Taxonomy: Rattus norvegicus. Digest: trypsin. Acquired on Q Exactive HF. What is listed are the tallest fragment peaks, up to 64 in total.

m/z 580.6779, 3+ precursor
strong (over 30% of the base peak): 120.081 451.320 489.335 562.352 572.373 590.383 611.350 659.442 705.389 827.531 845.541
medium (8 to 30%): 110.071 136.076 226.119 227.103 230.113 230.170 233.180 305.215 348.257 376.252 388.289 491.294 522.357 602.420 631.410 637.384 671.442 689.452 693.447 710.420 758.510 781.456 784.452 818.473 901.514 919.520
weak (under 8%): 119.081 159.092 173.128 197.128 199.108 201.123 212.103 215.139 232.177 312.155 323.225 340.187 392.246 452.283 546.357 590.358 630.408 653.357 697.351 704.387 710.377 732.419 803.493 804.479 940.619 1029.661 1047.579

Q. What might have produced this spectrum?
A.
#1 [+304.2071]-WVDITQLEK[+304.2071] (99%)

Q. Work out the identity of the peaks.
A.
159.09  Imm-W
305.22  tag ion
451.32  y1
491.29  b1
562.35  y2-H2O
590.36  b2
693.45  y3
705.39  b3
803.49  y4-H2O
804.48  y4-NH3
818.47  b4
901.51  b5-H2O
919.52  b5
1047.58  b6

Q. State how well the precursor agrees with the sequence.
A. m/z calculated: 580.6778. Resulting error: +0.2 ppm.